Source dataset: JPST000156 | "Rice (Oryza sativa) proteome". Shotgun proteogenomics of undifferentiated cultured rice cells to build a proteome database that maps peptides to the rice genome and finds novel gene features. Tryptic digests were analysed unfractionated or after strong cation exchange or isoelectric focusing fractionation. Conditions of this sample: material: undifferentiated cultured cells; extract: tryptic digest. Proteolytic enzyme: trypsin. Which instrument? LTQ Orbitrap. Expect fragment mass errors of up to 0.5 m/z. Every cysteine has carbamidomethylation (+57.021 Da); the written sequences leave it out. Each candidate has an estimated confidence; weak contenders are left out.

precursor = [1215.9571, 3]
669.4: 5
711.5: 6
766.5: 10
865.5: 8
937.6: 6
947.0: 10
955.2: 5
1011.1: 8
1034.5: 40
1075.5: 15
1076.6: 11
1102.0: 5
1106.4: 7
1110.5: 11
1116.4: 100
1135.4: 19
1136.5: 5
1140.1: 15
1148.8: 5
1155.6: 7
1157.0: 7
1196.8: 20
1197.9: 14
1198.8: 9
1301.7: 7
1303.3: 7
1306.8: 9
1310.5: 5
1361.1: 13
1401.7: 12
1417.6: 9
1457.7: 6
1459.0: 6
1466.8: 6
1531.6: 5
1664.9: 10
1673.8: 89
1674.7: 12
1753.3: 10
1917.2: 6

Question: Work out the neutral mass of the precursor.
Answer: Taking the proton mass 1.00728 off the m/z and then multiplying by 3 gives 3644.849 Da.

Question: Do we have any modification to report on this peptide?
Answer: No, none.

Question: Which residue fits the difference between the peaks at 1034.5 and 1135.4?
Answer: Delta = 100.9; match: threonine (T) (residue mass 101.0).

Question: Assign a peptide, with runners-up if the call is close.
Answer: WIPDSDVITQVIEEKYPTPSLVTPPEYASVGSK
Reliability: confident, 99%

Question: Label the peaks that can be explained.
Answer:
ion	m/z
y7	711.5
y15++	766.5
y17++	865.5
y9	937.6
y18++	947.0
y19++	1011.1
y10	1034.5
y20++	1075.5
b19++	1106.4
y31-H2O+++	1110.5
y31+++	1116.4
y11	1135.4
y11 isotope	1136.5
y21++	1140.1
b10	1155.6
y22++	1196.8
b23++	1306.8
y24++	1310.5
y25++	1361.1
y26++ or y14-NH3	1417.6
y27-H2O++	1457.7
y27++	1466.8
y15	1531.6
y31-H2O++	1664.9
y31++	1673.8
b16	1917.2

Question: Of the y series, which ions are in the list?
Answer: y7, y9, y10, y11, y15, y17, y18, y19, y20, y21, y22, y24, y25, y27 and y31.